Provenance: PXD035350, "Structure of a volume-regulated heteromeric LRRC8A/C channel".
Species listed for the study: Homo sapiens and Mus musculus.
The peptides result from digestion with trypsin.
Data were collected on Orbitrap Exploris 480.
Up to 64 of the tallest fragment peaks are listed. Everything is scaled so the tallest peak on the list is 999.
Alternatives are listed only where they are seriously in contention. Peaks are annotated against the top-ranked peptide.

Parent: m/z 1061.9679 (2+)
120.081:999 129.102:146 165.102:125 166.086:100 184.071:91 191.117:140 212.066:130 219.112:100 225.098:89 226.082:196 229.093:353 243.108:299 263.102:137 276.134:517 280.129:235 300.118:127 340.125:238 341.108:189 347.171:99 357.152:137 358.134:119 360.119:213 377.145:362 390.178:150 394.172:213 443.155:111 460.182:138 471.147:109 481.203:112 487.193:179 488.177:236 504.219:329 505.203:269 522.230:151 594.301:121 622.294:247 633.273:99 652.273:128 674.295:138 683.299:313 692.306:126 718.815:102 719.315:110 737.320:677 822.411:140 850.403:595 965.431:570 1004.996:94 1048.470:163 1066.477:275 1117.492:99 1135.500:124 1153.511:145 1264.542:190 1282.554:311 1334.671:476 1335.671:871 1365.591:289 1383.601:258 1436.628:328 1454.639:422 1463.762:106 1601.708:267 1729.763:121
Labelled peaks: 120.081 imm(F), 166.086 y1, 191.117 internal AF-CO, 219.112 internal AF, 229.093 internal NN, 243.108 internal NQ, 263.102 y2-NH3, 276.134 internal FQ, 280.129 y2, 347.171 internal AFQ, 357.152 internal QNN, 377.145 y3-NH3, 390.178 internal FQN, 394.172 y3, 481.203 internal HDID, 504.219 y4-H2O, 505.203 y4-NH3, 522.230 y4, 594.301 a5, 622.294 b5, 633.273 b11-NH3(2+), 652.273 y5-NH3, 683.299 b12-H2O(2+), 692.306 b12(2+), 718.815 b13-H2O(2+), 719.315 b6-H2O, 737.320 b6, 822.411 a7, 850.403 b7, 965.431 b8, 1048.470 b9-H2O, 1066.477 b9, 1135.500 b10-H2O, 1153.511 b10, 1264.542 b11-H2O, 1282.554 b11, 1365.591 b12-H2O, 1383.601 b12, 1436.628 b13-H2O, 1454.639 b13, 1601.708 b14, 1729.763 b15
First choice: LNQEHDIDTSETAFQNNF
Conf.: 99%
PTMs: none
Formula: C90H131N25O35
Precursor error: -1.3 ppm
Bonds covered: 13 of 17
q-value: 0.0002
Protein: Intraflagellar transport protein 52 homolog (IFT52, Q9Y366)
Species: Homo sapiens
Precursor neutral mass: 2121.921 Da